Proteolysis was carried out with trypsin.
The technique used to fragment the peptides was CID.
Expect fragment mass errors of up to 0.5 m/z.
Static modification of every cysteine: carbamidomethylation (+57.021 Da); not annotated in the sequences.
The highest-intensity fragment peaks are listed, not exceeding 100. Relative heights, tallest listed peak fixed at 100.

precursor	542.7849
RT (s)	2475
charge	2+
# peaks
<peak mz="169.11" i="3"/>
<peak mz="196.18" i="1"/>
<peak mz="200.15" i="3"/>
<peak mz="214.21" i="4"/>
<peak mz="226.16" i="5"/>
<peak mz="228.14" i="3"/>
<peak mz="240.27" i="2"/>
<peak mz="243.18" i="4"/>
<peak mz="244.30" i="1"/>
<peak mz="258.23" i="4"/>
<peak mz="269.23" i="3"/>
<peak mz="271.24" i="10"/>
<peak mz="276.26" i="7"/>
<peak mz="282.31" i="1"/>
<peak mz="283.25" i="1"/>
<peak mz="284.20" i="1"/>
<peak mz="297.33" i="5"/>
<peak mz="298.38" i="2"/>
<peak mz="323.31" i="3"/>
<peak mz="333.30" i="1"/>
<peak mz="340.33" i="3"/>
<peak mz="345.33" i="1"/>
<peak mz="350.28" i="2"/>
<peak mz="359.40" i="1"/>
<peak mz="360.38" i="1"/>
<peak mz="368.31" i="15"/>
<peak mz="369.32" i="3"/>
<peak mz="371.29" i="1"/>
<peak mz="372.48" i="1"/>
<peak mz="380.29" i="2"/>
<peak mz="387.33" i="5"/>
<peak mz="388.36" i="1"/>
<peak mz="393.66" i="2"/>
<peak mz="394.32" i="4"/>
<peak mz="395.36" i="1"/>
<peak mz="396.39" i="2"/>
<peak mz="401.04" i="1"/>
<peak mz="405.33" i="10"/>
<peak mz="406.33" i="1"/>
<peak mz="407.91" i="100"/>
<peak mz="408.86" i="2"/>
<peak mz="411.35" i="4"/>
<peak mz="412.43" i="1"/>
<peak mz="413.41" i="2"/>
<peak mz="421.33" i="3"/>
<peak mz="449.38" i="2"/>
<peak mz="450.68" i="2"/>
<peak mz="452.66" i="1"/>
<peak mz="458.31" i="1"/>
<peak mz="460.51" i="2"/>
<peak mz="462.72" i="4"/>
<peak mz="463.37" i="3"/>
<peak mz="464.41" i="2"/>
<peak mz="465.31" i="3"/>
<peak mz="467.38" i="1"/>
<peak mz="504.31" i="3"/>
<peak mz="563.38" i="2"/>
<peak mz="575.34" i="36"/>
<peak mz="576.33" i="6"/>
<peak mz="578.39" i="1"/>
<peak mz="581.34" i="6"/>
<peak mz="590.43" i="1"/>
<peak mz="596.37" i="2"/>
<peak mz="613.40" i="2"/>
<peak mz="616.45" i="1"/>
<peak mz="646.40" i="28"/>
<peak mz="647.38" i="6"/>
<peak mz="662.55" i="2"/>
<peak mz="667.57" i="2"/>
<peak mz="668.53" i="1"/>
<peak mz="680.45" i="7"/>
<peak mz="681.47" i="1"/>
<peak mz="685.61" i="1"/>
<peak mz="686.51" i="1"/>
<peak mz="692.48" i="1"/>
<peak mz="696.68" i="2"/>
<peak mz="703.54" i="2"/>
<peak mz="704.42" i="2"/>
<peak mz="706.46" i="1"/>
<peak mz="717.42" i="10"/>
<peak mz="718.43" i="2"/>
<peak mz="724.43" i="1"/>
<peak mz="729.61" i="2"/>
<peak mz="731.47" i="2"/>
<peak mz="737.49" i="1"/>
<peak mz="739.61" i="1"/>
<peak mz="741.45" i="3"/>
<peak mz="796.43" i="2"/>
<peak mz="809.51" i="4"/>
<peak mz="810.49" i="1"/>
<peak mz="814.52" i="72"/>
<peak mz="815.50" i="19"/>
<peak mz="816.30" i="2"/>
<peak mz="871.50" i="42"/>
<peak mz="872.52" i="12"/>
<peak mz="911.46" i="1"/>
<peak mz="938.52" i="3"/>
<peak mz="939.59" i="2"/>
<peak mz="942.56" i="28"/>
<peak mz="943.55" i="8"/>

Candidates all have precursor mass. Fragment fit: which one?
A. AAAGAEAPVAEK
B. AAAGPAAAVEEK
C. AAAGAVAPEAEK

Answer: B, AAAGPAAAVEEK. Matching b and y ions: 10 for A, 19 for B and 10 for C.

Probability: 0.99
Ions assigned: b3 214.21; a4 243.18; y2-H2O 258.23; b4 271.24; y2 276.26; a5 340.33; b5 368.31; b5 isotope 369.32; y3-H2O 387.33; y3-H2O isotope 388.36; y3 405.33; y3 isotope 406.33; y8^2 407.91; a6 411.35; b6-H2O 421.33; y4 504.31; y5 575.34; y5 isotope 576.33; b8 581.34; y6 646.40; y6 isotope 647.38; b9 680.45; b9 isotope 681.47; y7 717.42; y7 isotope 718.43; y8-H2O 796.43; b10 809.51; b10 isotope 810.49; y8 814.52; y8 isotope 815.50; y9 871.50; y9 isotope 872.52; b11 938.52; b11 isotope 939.59; y10 942.56; y10 isotope 943.55